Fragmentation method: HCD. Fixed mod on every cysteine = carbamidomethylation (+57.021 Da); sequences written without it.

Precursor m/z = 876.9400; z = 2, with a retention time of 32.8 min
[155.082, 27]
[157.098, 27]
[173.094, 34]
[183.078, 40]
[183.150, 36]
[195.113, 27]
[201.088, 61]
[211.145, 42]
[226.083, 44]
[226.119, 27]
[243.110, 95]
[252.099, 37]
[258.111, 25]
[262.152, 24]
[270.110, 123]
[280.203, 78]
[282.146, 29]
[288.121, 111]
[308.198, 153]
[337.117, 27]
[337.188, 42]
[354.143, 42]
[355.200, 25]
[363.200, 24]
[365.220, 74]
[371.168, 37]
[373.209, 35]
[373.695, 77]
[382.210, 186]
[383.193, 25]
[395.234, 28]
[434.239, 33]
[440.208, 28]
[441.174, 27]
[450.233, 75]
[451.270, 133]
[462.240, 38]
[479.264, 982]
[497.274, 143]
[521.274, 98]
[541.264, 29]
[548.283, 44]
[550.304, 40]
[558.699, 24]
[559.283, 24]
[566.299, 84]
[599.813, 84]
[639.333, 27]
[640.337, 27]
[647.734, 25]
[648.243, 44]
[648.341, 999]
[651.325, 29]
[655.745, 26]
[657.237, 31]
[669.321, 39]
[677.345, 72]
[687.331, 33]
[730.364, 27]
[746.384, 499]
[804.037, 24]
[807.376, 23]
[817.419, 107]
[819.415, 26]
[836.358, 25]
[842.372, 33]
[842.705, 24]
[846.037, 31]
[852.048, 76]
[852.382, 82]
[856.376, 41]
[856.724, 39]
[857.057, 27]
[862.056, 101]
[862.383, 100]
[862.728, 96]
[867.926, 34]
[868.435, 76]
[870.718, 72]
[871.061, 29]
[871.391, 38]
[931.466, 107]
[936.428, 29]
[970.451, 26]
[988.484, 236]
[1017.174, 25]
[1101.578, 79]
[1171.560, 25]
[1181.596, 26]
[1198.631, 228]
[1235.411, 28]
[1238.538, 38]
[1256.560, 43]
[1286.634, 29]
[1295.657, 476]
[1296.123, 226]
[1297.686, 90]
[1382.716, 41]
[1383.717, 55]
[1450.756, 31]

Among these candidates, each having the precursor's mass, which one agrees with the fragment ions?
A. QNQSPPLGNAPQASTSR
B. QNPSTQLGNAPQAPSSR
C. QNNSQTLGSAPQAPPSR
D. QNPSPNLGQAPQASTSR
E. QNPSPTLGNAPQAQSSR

A
The number of matched b and y ions is 16 for A, 2 for B, 2 for C, 7 for D and 3 for E.

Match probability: 0.99
Marked peaks: {"648.341": "y13 2+", "479.264": "int. PPLGN", "746.384": "y7", "1295.657": "y13", "988.484": "y10", "1198.631": "y12", "382.210": "int. PLGN", "308.198": "int. PPL", "931.466": "y9", "817.419": "y8", "521.274": "y5", "243.110": "b2", "599.813": "y12 2+", "1101.578": "y11", "868.435": "precursor-NH3 2+", "450.233": "y4", "365.220": "int. PPLG", "1383.717": "y14 iso1", "226.083": "b2-NH3", "211.145": "int. PL", "354.143": "b3-NH3", "1382.716": "y14", "550.304": "int. PPLGNA", "371.168": "b3", "183.150": "int. PL-CO", "867.926": "precursor-H2O 2+", "282.146": "int. SPP", "1286.634": "b13-NH3", "195.113": "int. PP", "226.119": "int. PQ", "639.333": "y13-H2O 2+", "441.174": "b4-NH3", "1181.596": "y12-NH3", "363.200": "y3", "262.152": "y2"}